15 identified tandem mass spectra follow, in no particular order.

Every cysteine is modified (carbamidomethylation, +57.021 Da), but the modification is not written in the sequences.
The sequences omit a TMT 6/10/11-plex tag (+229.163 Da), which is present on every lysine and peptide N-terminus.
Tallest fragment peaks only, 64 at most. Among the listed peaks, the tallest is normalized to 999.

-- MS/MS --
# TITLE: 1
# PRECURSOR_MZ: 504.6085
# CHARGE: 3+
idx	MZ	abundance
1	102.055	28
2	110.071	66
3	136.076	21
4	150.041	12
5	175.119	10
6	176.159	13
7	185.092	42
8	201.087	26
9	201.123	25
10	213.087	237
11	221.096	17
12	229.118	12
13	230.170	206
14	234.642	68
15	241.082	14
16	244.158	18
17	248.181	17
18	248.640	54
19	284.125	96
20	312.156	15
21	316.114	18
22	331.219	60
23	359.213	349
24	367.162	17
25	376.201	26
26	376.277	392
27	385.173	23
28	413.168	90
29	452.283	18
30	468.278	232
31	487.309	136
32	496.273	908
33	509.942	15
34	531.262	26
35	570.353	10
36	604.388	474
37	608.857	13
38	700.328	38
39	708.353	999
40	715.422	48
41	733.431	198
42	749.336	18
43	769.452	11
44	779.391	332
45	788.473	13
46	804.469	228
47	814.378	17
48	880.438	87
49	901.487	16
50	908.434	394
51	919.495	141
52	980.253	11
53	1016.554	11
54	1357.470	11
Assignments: 376.277 -> y1 +K, 604.388 -> y3 +VQ[+0.9840], 733.431 -> y4 +E, 804.469 -> y5 +A, 919.495 -> y6 +D, 1016.554 -> y7 +P, 359.213 -> b1 +E, 496.273 -> b2 +H, 248.640 -> b2^2, 708.353 -> b4 +PD, 779.391 -> b5 +A, 908.434 -> b6 +E, 487.309 -> y2-H2O, 715.422 -> y4-H2O, 901.487 -> y6-H2O, 331.219 -> a1, 468.278 -> a2, 880.438 -> a6, 185.092 -> internal-PD-CO, 201.087 -> internal-AE, 201.123 -> internal-EV-CO, 213.087 -> internal-PD, 229.118 -> internal-EV, 284.125 -> internal-PDA, 316.114 -> internal-DAE, 413.168 -> internal-PDAE, 102.055 -> immonium E, 110.071 -> immonium H, 230.170 -> cleaved tag
Hits: {"EHPDAEVQ[+0.9840]K": "probable"}
Elemental formula: C60[13C]8H108N14[15N]2O22
Bonds covered: 7 of 8
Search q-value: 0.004

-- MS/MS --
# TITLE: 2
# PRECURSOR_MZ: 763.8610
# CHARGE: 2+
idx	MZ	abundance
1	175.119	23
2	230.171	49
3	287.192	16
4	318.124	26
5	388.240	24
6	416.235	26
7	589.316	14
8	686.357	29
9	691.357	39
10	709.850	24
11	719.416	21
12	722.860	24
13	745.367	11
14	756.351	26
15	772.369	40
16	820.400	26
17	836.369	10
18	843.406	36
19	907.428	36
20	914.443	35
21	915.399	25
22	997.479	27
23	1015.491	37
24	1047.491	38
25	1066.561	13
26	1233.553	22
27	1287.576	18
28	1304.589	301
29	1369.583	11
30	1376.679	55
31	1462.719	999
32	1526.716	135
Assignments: 175.119 -> y1 +R, 691.357 -> y6, 820.400 -> y7 +Q[+0.9840], 907.428 -> y8 +S, 287.192 -> b1 +G, 416.235 -> b2 +E, 836.369 -> b6, 318.124 -> y2-NH3, 1047.491 -> y10-CH4SO, 772.369 -> b6-CH4SO, 843.406 -> b7-CH4SO, 914.443 -> b8-CH4SO, 1015.491 -> b9-CH4SO, 388.240 -> a2, 1526.716 -> precursor, 230.171 -> cleaved tag
Hits: {"GEGM[+15.9949]SQ[+0.9840]AATICR": "probable"}
Elemental formula: C57[13C]4H104N17[15N]O23S2
Bonds covered: 6 of 11
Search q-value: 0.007

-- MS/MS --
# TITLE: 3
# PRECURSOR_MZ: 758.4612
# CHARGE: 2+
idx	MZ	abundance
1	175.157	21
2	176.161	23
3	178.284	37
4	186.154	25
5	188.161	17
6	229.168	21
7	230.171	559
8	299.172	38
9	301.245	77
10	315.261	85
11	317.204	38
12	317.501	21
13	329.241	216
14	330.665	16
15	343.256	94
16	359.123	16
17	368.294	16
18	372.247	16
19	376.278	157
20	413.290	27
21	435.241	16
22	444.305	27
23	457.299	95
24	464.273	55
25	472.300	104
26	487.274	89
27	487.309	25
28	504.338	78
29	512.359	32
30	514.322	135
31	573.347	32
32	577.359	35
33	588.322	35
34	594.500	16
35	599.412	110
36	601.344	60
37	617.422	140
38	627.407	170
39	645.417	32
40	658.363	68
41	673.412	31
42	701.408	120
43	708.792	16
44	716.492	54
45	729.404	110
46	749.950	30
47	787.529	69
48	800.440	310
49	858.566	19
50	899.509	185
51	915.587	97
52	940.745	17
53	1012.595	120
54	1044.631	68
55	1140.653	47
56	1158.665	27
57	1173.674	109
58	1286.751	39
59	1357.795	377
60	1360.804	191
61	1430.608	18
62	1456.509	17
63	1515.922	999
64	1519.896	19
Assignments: 376.278 -> y1 +K, 504.338 -> y2 +Q, 617.422 -> y3 +L, 716.492 -> y4 +V, 787.529 -> y5 +A, 858.566 -> y6 +A, 915.587 -> y7 +G, 1044.631 -> y8 +E, 1173.674 -> y9 +Q[+0.9840], 343.256 -> b1 +I, 472.300 -> b2 +Q[+0.9840], 601.344 -> b3 +E, 658.363 -> b4 +G, 729.404 -> b5 +A, 800.440 -> b6 +A, 899.509 -> b7 +V, 1012.595 -> b8 +L, 1140.653 -> b9 +Q, 487.309 -> y2-NH3, 599.412 -> y3-H2O, 315.261 -> a1, 444.305 -> a2, 573.347 -> a3, 701.408 -> a5, 749.950 -> precursor-NH3^2, 1515.922 -> precursor, 299.172 -> internal-GAAV, 230.171 -> cleaved tag
Hits: {"IQ[+0.9840]EGAAVLQK": "secure"}
Elemental formula: C62[13C]8H120N14[15N]2O20
Bonds covered: 9 of 9
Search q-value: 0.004

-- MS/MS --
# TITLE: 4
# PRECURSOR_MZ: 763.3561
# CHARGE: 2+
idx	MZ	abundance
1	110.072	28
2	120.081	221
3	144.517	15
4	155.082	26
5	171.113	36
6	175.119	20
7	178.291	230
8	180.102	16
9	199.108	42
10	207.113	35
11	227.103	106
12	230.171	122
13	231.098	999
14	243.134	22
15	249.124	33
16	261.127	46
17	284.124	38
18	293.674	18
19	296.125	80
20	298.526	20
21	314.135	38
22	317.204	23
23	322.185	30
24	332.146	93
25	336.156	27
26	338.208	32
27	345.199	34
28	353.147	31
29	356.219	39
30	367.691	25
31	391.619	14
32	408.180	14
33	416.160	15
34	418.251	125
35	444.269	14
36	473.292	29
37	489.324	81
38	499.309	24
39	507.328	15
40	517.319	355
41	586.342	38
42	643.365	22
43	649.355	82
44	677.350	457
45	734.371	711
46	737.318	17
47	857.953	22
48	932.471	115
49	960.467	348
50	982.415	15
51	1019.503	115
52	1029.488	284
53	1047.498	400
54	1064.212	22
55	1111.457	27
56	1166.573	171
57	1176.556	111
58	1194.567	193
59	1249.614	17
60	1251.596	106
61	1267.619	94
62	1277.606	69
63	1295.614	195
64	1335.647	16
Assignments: 231.098 -> y2 +PD, 332.146 -> y3 +T, 317.204 -> b1 +S, 418.251 -> b2 +T, 517.319 -> b3 +V, 677.350 -> b4 +C, 734.371 -> b5 +G, 960.467 -> b7 +PE, 1047.498 -> b8 +S, 1194.567 -> b9 +F, 1295.614 -> b10 +T, 314.135 -> y3-H2O, 499.309 -> b3-H2O, 1029.488 -> b8-H2O, 1176.556 -> b9-H2O, 1277.606 -> b10-H2O, 489.324 -> a3, 649.355 -> a4, 932.471 -> a7, 1019.503 -> a8, 1166.573 -> a9, 1267.619 -> a10, 155.082 -> internal-GP, 171.113 -> internal-TP-CO, 199.108 -> internal-TP, 227.103 -> internal-PE, 249.124 -> internal-FT, 284.124 -> internal-GPE, 336.156 -> internal-SFT, 120.081 -> immonium F, 230.171 -> cleaved tag
Hits: {"STVCGPESFTPD": "secure"}
Elemental formula: C62[13C]4H101N14[15N]O24S
Bonds covered: 9 of 11
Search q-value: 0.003

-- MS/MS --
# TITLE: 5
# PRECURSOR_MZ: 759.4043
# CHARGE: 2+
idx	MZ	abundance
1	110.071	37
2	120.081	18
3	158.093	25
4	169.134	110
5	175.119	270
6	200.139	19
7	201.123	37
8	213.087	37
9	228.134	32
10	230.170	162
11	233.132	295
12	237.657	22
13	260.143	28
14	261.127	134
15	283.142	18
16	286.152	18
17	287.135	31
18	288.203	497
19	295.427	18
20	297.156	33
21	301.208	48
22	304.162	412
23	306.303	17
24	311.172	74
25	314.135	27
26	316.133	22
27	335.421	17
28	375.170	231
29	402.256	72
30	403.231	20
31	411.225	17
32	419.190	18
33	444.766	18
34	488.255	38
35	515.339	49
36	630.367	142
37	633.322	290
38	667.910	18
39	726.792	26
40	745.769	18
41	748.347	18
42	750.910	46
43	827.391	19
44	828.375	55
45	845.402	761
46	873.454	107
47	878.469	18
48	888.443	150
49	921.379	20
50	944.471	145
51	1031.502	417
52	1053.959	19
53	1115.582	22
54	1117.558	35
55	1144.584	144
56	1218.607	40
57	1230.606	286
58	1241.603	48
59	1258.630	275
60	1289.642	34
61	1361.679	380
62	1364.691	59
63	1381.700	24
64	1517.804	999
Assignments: 175.119 -> y1 +R, 288.203 -> y2 +L, 403.231 -> y3 +D, 888.443 -> y7, 301.208 -> b1 +A, 402.256 -> b2 +T, 515.339 -> b3 +I, 630.367 -> b4 +D, 873.454 -> b6 +Q[+0.9840]N, 1115.582 -> b8 +LE, 1230.606 -> b9 +D, 158.093 -> y1-NH3, 1517.804 -> precursor, 230.170 -> cleaved tag
Hits: {"ATIDQ[+0.9840]NLEDLR": "probable", "ATIDQN[+0.9840]LEDLR": "outside chance"}
Elemental formula: C61[13C]4H109N16[15N]O24
Bonds covered: 8 of 10
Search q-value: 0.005

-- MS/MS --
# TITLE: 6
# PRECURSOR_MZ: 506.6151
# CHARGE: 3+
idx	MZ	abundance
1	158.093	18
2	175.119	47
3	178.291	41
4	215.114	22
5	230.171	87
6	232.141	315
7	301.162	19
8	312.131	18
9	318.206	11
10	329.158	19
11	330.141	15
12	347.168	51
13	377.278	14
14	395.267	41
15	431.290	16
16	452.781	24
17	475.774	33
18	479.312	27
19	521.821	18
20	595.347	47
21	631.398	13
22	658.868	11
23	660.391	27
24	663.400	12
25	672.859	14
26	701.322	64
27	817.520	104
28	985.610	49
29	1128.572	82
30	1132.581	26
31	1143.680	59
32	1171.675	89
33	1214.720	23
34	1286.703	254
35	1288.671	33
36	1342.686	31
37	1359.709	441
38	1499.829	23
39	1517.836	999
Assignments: 175.119 -> y1 +R, 232.141 -> y2 +G, 347.168 -> y3 +N[+0.9840], 701.322 -> y7, 817.520 -> b3 +TKE, 985.610 -> b5 +PA, 521.821 -> b6^2 +G, 1171.675 -> b7 +E, 1286.703 -> b8 +N[+0.9840], 158.093 -> y1-NH3, 215.114 -> y2-NH3, 329.158 -> y3-H2O, 330.141 -> y3-NH3, 1143.680 -> a7, 1517.836 -> precursor, 230.171 -> cleaved tag
Hits: {"TKEPAGEN[+0.9840]GR": "secure"}
Elemental formula: C58[13C]8H110N16[15N]2O22
Bonds covered: 6 of 9
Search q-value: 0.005

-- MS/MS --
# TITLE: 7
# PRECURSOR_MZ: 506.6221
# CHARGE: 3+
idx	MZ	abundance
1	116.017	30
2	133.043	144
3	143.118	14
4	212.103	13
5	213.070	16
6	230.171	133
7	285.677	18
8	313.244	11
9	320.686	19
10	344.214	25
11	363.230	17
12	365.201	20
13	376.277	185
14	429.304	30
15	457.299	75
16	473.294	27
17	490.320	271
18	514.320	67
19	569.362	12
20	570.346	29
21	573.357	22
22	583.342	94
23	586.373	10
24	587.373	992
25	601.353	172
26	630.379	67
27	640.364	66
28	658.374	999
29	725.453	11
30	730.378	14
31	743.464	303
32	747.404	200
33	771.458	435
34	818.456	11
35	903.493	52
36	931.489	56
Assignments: 376.277 -> y1 +K, 490.320 -> y2 +N, 587.373 -> y3 +P, 747.404 -> y4 +C, 344.214 -> b2 +GG, 457.299 -> b3 +L, 514.320 -> b4 +G, 601.353 -> b5 +S, 658.374 -> b6 +G, 771.458 -> b7 +I, 931.489 -> b8 +C, 473.294 -> y2-NH3, 569.362 -> y3-H2O, 570.346 -> y3-NH3, 285.677 -> y3-NH3^2, 730.378 -> y4-NH3, 583.342 -> b5-H2O, 640.364 -> b6-H2O, 429.304 -> a3, 573.357 -> a5, 630.379 -> a6, 743.464 -> a7, 903.493 -> a8, 212.103 -> internal-PN, 133.043 -> immonium C(cam), 230.171 -> cleaved tag
Hits: {"GGLGSGICPNK": "secure"}
Elemental formula: C59[13C]8H114N16[15N]2O19S
Bonds covered: 9 of 10
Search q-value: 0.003

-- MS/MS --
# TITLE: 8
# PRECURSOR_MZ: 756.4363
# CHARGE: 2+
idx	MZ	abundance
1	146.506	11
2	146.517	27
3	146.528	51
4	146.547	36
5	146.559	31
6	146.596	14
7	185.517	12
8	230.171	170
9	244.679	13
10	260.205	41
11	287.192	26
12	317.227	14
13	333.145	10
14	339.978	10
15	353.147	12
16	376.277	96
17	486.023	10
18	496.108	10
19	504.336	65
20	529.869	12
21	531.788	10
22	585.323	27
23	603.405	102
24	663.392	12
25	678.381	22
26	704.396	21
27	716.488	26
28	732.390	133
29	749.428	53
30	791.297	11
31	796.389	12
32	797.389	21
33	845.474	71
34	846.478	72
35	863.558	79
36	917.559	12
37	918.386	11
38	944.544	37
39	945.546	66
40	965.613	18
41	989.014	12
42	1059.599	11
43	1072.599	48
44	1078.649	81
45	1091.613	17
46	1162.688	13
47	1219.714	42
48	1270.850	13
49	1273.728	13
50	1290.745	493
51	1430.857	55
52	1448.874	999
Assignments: 376.277 -> y1 +K, 504.336 -> y2 +Q, 603.405 -> y3 +V, 716.488 -> y4 +I, 863.558 -> y5 +F, 1078.649 -> y8 +GGT, 287.192 -> b1 +G, 796.389 -> b6, 585.323 -> b5-CH4SO, 732.390 -> b6-CH4SO, 845.474 -> b7-CH4SO, 944.544 -> b8-CH4SO, 1072.599 -> b9-CH4SO, 230.171 -> cleaved tag, 846.478 -> b7-CH4SO iso1
Hits: {"GM[+15.9949]GGTFIVQK": "probable"}
Elemental formula: C62[13C]8H116N14[15N]2O18S
Bonds covered: 7 of 9
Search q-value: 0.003

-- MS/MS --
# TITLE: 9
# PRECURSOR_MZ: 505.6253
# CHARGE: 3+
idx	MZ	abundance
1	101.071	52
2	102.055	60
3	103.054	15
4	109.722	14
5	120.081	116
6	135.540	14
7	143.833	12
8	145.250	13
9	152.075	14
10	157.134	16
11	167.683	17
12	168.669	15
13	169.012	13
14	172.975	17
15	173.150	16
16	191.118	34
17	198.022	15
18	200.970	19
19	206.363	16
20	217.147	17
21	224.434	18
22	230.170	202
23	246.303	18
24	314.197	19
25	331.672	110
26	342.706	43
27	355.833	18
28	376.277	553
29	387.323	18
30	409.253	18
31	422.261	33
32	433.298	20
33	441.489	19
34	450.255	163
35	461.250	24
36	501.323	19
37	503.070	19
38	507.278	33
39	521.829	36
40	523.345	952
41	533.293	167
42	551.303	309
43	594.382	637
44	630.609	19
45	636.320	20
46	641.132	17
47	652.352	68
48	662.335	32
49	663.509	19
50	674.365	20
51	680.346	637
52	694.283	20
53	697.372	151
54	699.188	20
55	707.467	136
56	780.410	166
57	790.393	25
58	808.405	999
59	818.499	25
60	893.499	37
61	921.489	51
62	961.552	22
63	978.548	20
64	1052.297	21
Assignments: 376.277 -> y1 +K, 523.345 -> y2 +F, 594.382 -> y3 +A, 707.467 -> y4 +L, 450.255 -> b2 +GY, 551.303 -> b3 +T, 680.346 -> b4 +Q[+0.9840], 808.405 -> b5 +Q, 921.489 -> b6 +L, 818.499 -> y5-NH3, 533.293 -> b3-H2O, 662.335 -> b4-H2O, 790.393 -> b5-H2O, 422.261 -> a2, 652.352 -> a4, 780.410 -> a5, 893.499 -> a6, 101.071 -> immonium Q, 120.081 -> immonium F, 230.170 -> cleaved tag
Hits: {"GYTQ[+0.9840]QLAFK": "secure"}
Elemental formula: C65[13C]8H113N13[15N]2O19
Bonds covered: 7 of 8
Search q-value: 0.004

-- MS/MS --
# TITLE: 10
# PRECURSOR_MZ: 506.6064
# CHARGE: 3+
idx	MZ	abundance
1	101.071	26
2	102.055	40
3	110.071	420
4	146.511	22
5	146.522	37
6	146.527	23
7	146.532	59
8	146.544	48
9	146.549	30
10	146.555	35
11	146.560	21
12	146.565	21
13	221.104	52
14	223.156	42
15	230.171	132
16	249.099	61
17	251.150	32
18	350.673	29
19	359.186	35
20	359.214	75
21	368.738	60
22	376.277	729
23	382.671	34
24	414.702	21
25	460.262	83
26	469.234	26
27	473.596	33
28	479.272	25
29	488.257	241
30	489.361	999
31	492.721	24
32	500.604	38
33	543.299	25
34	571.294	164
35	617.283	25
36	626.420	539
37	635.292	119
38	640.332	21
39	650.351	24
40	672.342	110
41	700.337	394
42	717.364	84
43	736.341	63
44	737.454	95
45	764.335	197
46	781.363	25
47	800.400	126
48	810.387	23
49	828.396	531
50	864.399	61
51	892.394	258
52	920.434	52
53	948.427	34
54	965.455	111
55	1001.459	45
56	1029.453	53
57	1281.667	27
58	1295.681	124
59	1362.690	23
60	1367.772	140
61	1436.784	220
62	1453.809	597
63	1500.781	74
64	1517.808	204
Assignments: 376.277 -> y1 +K, 489.361 -> y2 +L, 626.420 -> y3 +H, 359.214 -> b1 +E, 488.257 -> b2 +Q[+0.9840], 635.292 -> b3 +M[+15.9949], 764.335 -> b4 +E, 892.394 -> b5 +Q, 1029.453 -> b6 +H, 737.454 -> y4-NH3, 571.294 -> y7-H2O^2, 617.283 -> b3-H2O, 700.337 -> b4-CH4SO, 828.396 -> b5-CH4SO, 965.455 -> b6-CH4SO, 460.262 -> a2, 736.341 -> a4, 864.399 -> a5, 1001.459 -> a6, 500.604 -> precursor-H2O^3, 1517.808 -> precursor, 223.156 -> internal-HL-CO, 251.150 -> internal-HL, 101.071 -> immonium Q, 102.055 -> immonium E, 110.071 -> immonium H, 230.171 -> cleaved tag
Hits: {"EQ[+0.9840]M[+15.9949]EQHLK": "secure"}
Elemental formula: C59[13C]8H110N14[15N]2O21S
Bonds covered: 7 of 7
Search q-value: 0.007

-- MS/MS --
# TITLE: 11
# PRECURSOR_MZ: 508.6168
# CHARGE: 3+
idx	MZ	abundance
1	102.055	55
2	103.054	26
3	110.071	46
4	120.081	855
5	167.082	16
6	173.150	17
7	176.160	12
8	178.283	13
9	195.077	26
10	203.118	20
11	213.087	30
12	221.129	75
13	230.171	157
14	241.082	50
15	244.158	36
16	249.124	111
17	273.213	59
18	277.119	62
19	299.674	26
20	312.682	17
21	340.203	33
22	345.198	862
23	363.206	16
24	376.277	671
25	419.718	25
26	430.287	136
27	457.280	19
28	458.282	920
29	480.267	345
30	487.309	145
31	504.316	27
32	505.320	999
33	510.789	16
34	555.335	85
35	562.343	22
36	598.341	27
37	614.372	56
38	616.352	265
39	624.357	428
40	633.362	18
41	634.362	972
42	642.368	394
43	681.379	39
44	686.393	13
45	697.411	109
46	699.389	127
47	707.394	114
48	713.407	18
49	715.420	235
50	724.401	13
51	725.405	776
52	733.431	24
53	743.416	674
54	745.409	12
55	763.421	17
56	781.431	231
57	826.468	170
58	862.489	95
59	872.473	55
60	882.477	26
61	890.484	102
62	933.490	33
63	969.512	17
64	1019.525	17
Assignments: 376.277 -> y1 +K, 505.320 -> y2 +E, 634.362 -> y3 +E, 781.431 -> y4 +F, 882.477 -> y5 +T, 969.512 -> y6 +S, 345.198 -> b1 +D, 458.282 -> b2 +L, 555.335 -> b3 +P, 642.368 -> b4 +S, 743.416 -> b5 +T, 890.484 -> b6 +F, 1019.525 -> b7 +E, 487.309 -> y2-H2O, 244.158 -> y2-H2O^2, 616.352 -> y3-H2O, 763.421 -> y4-H2O, 624.357 -> b4-H2O, 725.405 -> b5-H2O, 872.473 -> b6-H2O, 430.287 -> a2, 614.372 -> a4, 715.420 -> a5, 862.489 -> a6, 221.129 -> internal-TF-CO, 249.124 -> internal-TF, 277.119 -> internal-FE, 102.055 -> immonium E, 120.081 -> immonium F, 230.171 -> cleaved tag
Hits: {"DLPSTFEEK": "secure"}
Elemental formula: C63[13C]8H112N12[15N]2O22
Bonds covered: 8 of 8
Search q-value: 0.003

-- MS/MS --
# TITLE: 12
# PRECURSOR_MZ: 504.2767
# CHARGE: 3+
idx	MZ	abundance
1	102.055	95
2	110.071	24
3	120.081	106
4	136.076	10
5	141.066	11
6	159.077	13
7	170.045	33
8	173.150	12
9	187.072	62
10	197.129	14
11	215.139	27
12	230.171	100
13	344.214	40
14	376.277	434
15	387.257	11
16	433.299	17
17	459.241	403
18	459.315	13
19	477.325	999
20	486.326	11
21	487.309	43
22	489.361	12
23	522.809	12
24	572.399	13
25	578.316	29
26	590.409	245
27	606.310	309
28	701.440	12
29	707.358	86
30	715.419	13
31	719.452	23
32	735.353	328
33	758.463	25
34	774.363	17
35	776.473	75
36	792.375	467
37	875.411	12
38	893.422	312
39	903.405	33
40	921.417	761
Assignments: 376.277 -> y1 +K, 477.325 -> y2 +T, 590.409 -> y3 +I, 719.452 -> y4 +E, 776.473 -> y5 +G, 344.214 -> b1 +N, 459.241 -> b2 +N[+0.9840], 606.310 -> b3 +F, 735.353 -> b4 +E, 792.375 -> b5 +G, 921.417 -> b6 +E, 459.315 -> y2-H2O, 572.399 -> y3-H2O, 701.440 -> y4-H2O, 758.463 -> y5-H2O, 774.363 -> b5-H2O, 903.405 -> b6-H2O, 578.316 -> a3, 707.358 -> a4, 893.422 -> a6, 159.077 -> internal-EG-CO, 187.072 -> internal-EG, 197.129 -> internal-IT-H2O, 215.139 -> internal-IT, 102.055 -> immonium E, 120.081 -> immonium F, 230.171 -> cleaved tag
Hits: {"NN[+0.9840]FEGEITK": "secure"}
Elemental formula: C61[13C]8H109N13[15N]2O22
Bonds covered: 8 of 8
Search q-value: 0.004

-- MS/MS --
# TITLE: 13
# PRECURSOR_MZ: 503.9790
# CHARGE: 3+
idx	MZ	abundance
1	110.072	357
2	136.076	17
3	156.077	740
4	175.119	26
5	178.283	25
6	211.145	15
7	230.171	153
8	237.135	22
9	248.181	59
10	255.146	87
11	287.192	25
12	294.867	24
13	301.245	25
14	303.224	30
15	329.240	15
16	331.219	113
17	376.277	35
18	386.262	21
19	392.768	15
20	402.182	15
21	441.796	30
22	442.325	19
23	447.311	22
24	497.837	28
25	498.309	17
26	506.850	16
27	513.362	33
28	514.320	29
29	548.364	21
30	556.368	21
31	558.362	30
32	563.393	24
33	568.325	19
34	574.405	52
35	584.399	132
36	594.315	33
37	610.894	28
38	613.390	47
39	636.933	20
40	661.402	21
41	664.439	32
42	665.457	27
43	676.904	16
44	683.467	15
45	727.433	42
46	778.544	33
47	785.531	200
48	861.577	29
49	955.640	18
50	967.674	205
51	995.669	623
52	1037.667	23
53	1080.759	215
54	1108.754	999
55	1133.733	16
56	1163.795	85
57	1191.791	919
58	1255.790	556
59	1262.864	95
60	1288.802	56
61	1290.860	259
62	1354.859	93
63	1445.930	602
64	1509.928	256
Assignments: 156.077 -> y1 +H, 255.146 -> y2 +V, 402.182 -> y3 +M[+15.9949], 331.219 -> b1 +T, 785.531 -> b3 +PK, 441.796 -> b4^2 +P, 995.669 -> b5 +L, 1108.754 -> b6 +L, 1255.790 -> b7 +M[+15.9949], 1354.859 -> b8 +V, 237.135 -> y2-H2O, 661.402 -> y6-CH4SO, 1191.791 -> b7-CH4SO, 1290.860 -> b8-CH4SO, 303.224 -> a1, 967.674 -> a5, 1080.759 -> a6, 498.309 -> precursor-NH3^3, 1509.928 -> precursor, 211.145 -> internal-PL, 665.457 -> internal-PKPL, 778.544 -> internal-PKPLL, 110.072 -> immonium H, 230.171 -> cleaved tag
Hits: {"TPKPLLM[+15.9949]VH": "secure"}
Elemental formula: C64[13C]8H122N14[15N]2O16S
Bonds covered: 7 of 8
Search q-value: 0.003

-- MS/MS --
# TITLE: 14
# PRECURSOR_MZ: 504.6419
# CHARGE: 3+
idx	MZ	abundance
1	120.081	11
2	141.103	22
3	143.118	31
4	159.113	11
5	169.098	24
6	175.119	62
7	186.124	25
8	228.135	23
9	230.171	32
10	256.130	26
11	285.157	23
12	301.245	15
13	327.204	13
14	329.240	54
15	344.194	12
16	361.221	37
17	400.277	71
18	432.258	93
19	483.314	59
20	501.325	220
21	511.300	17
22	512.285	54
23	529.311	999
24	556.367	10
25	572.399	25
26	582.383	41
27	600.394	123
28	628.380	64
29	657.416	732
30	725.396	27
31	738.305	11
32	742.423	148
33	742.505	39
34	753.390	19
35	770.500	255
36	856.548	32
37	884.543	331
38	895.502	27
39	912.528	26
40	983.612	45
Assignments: 175.119 -> y1 +R, 361.221 -> y3 +SV, 432.258 -> y4 +A, 529.311 -> y5 +P, 628.380 -> y6 +V, 742.423 -> y7 +N, 912.528 -> y9 +GL, 329.240 -> b1 +V, 400.277 -> b2 +A, 501.325 -> b3 +T, 600.394 -> b4 +V, 657.416 -> b5 +G, 770.500 -> b6 +L, 884.543 -> b7 +N, 983.612 -> b8 +V, 344.194 -> y3-NH3, 511.300 -> y5-H2O, 512.285 -> y5-NH3, 725.396 -> y7-NH3, 895.502 -> y9-NH3, 483.314 -> b3-H2O, 582.383 -> b4-H2O, 301.245 -> a1, 572.399 -> a4, 742.505 -> a6, 856.548 -> a7, 141.103 -> internal-PA-CO, 169.098 -> internal-PA, 228.135 -> internal-LN, 256.130 -> internal-PAS, 285.157 -> internal-GLN, 327.204 -> internal-LNV, 230.171 -> cleaved tag
Hits: {"VATVGLNVPASVR": "secure"}
Elemental formula: C64[13C]4H119N18[15N]O19
Bonds covered: 11 of 12
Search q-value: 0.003

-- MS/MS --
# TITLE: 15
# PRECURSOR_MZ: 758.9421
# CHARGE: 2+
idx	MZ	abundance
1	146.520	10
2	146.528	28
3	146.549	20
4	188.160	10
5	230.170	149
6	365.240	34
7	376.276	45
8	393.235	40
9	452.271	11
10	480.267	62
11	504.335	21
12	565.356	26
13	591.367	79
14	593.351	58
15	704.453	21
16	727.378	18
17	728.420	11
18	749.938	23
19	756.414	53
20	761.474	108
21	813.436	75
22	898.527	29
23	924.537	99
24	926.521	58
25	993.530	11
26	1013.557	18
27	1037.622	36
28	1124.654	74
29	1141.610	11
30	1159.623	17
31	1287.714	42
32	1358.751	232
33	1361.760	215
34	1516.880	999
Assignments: 376.276 -> y1 +K, 504.335 -> y2 +Q, 591.367 -> y3 +S, 704.453 -> y4 +I, 761.474 -> y5 +G, 924.537 -> y6 +Y, 1037.622 -> y7 +L, 1124.654 -> y8 +S, 393.235 -> b1 +Y, 480.267 -> b2 +S, 593.351 -> b3 +L, 756.414 -> b4 +Y, 813.436 -> b5 +G, 926.521 -> b6 +I, 1013.557 -> b7 +S, 1141.610 -> b8 +Q, 365.240 -> a1, 452.271 -> a2, 565.356 -> a3, 728.420 -> a4, 898.527 -> a6, 749.938 -> precursor-H2O^2, 1516.880 -> precursor, 230.170 -> cleaved tag
Hits: {"YSLYGISQK": "secure"}
Elemental formula: C65[13C]8H115N13[15N]2O19
Bonds covered: 8 of 8
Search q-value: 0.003

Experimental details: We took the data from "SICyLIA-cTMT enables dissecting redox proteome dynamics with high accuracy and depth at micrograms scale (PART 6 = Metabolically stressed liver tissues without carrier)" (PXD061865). Source species: Mus musculus. Experimental condition: strain: C57BL/6J background; material: liver; tmt channels: wild type and ob/ob mouse livers. The digesting enzyme was trypsin. Run on Orbitrap Fusion Lumos. These are deconvoluted peaks, so an ion of higher charge, the precursor included, can appear at its 1+ m/z.